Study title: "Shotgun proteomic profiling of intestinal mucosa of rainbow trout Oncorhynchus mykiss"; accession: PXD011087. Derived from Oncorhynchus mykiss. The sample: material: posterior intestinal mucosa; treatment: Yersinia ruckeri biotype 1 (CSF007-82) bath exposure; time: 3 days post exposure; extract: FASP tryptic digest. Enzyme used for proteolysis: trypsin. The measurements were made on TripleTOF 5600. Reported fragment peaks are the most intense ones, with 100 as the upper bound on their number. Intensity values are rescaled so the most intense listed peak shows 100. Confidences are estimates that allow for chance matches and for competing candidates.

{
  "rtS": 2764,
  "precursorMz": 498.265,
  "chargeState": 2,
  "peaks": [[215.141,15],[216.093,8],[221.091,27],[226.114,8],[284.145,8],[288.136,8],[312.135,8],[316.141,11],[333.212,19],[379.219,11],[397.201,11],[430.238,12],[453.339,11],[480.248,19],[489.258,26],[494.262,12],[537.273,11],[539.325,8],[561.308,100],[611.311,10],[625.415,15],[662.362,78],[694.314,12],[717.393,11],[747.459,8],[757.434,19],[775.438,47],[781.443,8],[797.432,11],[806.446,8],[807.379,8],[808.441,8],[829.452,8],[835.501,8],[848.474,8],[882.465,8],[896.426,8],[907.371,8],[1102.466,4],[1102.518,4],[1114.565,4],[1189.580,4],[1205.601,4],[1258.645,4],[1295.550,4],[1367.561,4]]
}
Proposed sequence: GYLTPMSVK
ID confidence: secure, 99%
PTMs: none
Theoretical neutral mass: 994.5158 Da
Explained intensity: 51%
Bonds covered: 4 of 8
Stretches of unproven order: G1-Y2, P5-M6, S7-K9
Annotation: y_3 at 333.212, y_5 at 561.308, y_6 at 662.362, y_7 at 775.438, b_2 at 221.091, y_7-H2O at 757.434, y_7-H2O(2+) at 379.219, prec-H2O(2+) at 489.258